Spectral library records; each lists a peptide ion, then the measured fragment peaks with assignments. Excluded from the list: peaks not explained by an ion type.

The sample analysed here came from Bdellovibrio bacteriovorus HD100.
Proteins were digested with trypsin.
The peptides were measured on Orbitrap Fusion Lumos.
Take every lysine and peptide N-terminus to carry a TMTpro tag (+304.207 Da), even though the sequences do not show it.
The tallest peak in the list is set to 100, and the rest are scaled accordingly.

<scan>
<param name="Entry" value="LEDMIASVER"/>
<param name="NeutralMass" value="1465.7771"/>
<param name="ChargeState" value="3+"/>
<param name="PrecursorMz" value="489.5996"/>
<data>
<Peak mass_to_charge="175.119" abundance="12" ann="y1"/>
<Peak mass_to_charge="305.214" abundance="12" ann="intact tag"/>
<Peak mass_to_charge="418.298" abundance="26" ann="b1"/>
<Peak mass_to_charge="547.338" abundance="25" ann="b2"/>
<Peak mass_to_charge="561.295" abundance="70" ann="y5"/>
<Peak mass_to_charge="662.366" abundance="100" ann="b3"/>
<Peak mass_to_charge="793.409" abundance="28" ann="b4"/>
</data>
</scan>
Reliability: confident, 99%

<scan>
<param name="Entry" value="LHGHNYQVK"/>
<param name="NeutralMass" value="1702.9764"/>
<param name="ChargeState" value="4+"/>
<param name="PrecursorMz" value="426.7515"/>
<data>
<Peak mass_to_charge="110.071" abundance="15" ann="Imm-H"/>
<Peak mass_to_charge="136.076" abundance="28" ann="Imm-Y"/>
<Peak mass_to_charge="250.485" abundance="2" ann="b4³⁺"/>
<Peak mass_to_charge="252.109" abundance="3" ann="int. HN"/>
<Peak mass_to_charge="278.182" abundance="3" ann="b2²⁺"/>
<Peak mass_to_charge="288.498" abundance="6" ann="b5³⁺"/>
<Peak mass_to_charge="305.214" abundance="16" ann="intact tag"/>
<Peak mass_to_charge="342.853" abundance="12" ann="b6³⁺"/>
<Peak mass_to_charge="375.223" abundance="39" ann="b4²⁺"/>
<Peak mass_to_charge="418.299" abundance="20" ann="b1"/>
<Peak mass_to_charge="432.244" abundance="100" ann="b5²⁺"/>
<Peak mass_to_charge="451.320" abundance="91" ann="y1"/>
<Peak mass_to_charge="513.776" abundance="36" ann="b6²⁺"/>
<Peak mass_to_charge="527.363" abundance="4" ann="a2"/>
<Peak mass_to_charge="550.389" abundance="34" ann="y2"/>
<Peak mass_to_charge="555.357" abundance="13" ann="b2"/>
<Peak mass_to_charge="577.805" abundance="6" ann="b7²⁺"/>
<Peak mass_to_charge="612.379" abundance="23" ann="b3"/>
<Peak mass_to_charge="661.421" abundance="11" ann="y3-NH3"/>
<Peak mass_to_charge="721.445" abundance="1" ann="a4"/>
<Peak mass_to_charge="749.439" abundance="3" ann="b4"/>
</data>
</scan>
Reliability: confident, 99%